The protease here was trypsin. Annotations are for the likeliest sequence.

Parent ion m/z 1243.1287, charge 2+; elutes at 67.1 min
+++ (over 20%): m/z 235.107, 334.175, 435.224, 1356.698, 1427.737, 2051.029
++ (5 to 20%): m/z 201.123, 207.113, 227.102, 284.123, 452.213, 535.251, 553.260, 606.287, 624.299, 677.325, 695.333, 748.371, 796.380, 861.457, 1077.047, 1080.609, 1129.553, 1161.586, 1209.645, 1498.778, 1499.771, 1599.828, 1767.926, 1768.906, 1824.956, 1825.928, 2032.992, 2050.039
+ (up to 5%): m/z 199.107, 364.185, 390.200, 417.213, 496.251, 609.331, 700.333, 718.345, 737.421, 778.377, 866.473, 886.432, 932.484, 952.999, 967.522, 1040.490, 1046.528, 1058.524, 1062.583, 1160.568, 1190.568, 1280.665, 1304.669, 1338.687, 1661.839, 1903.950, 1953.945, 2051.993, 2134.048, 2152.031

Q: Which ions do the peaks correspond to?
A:
- 748.371: y6
- 861.457: y7 +L
- 932.484: y8 +A
- 1046.528: y9 +N
- 1160.568: y10 +N
- 1356.698: y12 +PV
- 1427.737: y13 +A
- 1498.778: y14 +A
- 1599.828: y15 +T
- 1767.926: y17 +PA
- 1824.956: y18 +G
- 2051.029: y20 +PE
- 235.107: b2 +AY
- 334.175: b3 +V
- 435.224: b4 +T
- 718.345: b7 +PEG
- 886.432: b9 +PA
- 1058.524: b11 +TA
- 1129.553: b12 +A
- 1338.687: y12-H2O
- 2032.992: y20-H2O
- 2134.048: y21-H2O
- 417.213: b4-H2O
- 700.333: b7-H2O
- 1040.490: b11-H2O
- 207.113: a2
- 199.107: TP internal
- 201.123: VT internal
- 227.102: PE internal
- 284.123: PEG internal
- 364.185: YVT internal
- 452.213: PEGPA internal
- 496.251: PVNNA internal
- 553.260: PEGPAT internal
- 1499.771: y14 M+1

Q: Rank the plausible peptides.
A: AYVTPEGPATAAPVNNALKETLEE, probability 0.99

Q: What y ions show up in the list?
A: y6, y7, y8, y9, y10, y12, y13, y14, y15, y17, y18 and y20.

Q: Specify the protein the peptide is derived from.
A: Uncharacterized protein (SMACR_05988, A0A8S8ZXA1), residues 259 to 282.

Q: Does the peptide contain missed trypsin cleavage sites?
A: It contains 1, located after K19.